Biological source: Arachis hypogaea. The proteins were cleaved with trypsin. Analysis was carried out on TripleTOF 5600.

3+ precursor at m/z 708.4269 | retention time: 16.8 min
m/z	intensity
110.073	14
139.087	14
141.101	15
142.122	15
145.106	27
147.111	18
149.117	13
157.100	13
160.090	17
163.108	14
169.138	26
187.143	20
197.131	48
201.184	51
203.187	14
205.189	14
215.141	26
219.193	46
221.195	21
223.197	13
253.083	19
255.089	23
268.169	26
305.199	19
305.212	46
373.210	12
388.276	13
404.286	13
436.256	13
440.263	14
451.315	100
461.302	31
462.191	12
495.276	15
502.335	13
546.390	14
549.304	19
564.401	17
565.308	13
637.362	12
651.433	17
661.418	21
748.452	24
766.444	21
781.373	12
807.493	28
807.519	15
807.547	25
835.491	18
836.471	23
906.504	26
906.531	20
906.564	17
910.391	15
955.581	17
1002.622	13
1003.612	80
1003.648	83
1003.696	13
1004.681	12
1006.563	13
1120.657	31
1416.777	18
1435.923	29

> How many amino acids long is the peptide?
15 amino acid residues.

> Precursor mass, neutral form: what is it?
The m/z less the proton mass (1.00728), all multiplied by 3, is 2122.259 Da.

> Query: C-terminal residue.
Lysine (K)

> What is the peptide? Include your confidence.
ITASSDLK(itraq8)PVVGSIK(itraq8)
Estimated confidence: almost certain, 99%

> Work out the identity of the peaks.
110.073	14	n/a
139.087	14	n/a
141.101	15	n/a
142.122	15	n/a
145.106	27	n/a
147.111	18	n/a
149.117	13	n/a
157.100	13	n/a
160.090	17	n/a
163.108	14	n/a
169.138	26	n/a
187.143	20	a2+
197.131	48	b2-H2O+
201.184	51	n/a
203.187	14	n/a
205.189	14	n/a
215.141	26	b2+
219.193	46	n/a
221.195	21	n/a
223.197	13	n/a
253.083	19	n/a
255.089	23	n/a
268.169	26	b3-H2O+
305.199	19	n/a
305.212	46	whole tag
373.210	12	b4+
388.276	13	n/a
404.286	13	n/a
436.256	13	n/a
440.263	14	n/a
451.315	100	y1+
461.302	31	n/a
462.191	12	n/a
495.276	15	n/a
502.335	13	y7++
546.390	14	y2-H2O+
549.304	19	n/a
564.401	17	y2+
565.308	13	n/a
637.362	12	n/a
651.433	17	y3+
661.418	21	internal DLK(itraq8)
748.452	24	internal SDLK(itraq8)
766.444	21	n/a
781.373	12	n/a
807.493	28	n/a
807.519	15	y5+
807.547	25	n/a
835.491	18	n/a
836.471	23	n/a
906.504	26	n/a
906.531	20	n/a
906.564	17	n/a
910.391	15	n/a
955.581	17	n/a
1002.622	13	n/a
1003.612	80	n/a
1003.648	83	y7+
1003.696	13	n/a
1004.681	12	n/a
1006.563	13	n/a
1120.657	31	b8+
1416.777	18	n/a
1435.923	29	y8+